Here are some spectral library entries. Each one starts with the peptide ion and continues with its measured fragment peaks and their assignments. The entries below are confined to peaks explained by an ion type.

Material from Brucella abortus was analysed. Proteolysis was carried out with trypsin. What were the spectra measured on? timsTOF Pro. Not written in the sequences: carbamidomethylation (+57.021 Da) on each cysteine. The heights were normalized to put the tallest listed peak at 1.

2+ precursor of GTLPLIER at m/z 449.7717
314.20(0.04) (y5++)
324.23(0.02) (internal LPL)
417.25(0.19) (y3)
513.31(0.03) (y4-NH3)
530.33(0.29) (y4)
627.38(1.00) (y5)
723.45(0.02) (y6-NH3)
740.47(0.13) (y6)
How sure: high, 99%